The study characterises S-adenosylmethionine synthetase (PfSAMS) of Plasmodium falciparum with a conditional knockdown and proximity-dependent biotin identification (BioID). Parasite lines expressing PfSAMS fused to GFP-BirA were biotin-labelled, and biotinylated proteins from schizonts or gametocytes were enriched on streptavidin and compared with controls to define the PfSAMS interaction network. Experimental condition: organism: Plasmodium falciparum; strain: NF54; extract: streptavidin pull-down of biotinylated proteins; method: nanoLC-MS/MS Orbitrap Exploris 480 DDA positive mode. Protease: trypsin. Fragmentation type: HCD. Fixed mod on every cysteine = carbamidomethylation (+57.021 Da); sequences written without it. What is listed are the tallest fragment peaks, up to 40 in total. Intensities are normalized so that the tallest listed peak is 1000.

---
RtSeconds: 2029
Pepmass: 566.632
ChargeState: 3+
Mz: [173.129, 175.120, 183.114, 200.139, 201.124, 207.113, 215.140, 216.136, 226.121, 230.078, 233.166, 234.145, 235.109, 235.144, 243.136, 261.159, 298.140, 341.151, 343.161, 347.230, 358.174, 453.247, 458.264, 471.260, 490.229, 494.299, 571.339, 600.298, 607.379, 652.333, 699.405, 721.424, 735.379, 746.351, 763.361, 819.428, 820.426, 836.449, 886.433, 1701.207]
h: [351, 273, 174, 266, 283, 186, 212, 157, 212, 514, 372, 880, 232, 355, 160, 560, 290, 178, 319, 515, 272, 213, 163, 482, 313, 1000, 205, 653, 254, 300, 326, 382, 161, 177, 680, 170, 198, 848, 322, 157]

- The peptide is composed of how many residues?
  Its length is 14 residues.

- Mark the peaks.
  234.145 -> y2+ +SK; 347.230 -> y3+ +L; 494.299 -> y4+ +F; 607.379 -> y5+ +I; 721.424 -> y6+ +N; 836.449 -> y7+ +D; 230.078 -> b2+ +DN; 358.174 -> b3+ +K; 471.260 -> b4+ +I; 600.298 -> b5+ +E; 763.361 -> b6+ +Y; 216.136 -> y2-H2O+; 819.428 -> y7-NH3+; 341.151 -> b3-NH3+; 453.247 -> b4-H2O+; 173.129 -> int LS-CO; 183.114 -> int LS-H2O; 201.124 -> int LS; 215.140 -> int IE-CO; 233.166 -> int IF-CO; 243.136 -> int IE; 261.159 -> int IF; 343.161 -> int DNI; 490.229 -> int DNIF

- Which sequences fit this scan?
  DNKIEYVDNIFLSK
Match probability: 99%
Lower-ranked matches: -

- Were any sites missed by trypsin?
  Missed sites: 1, after K3.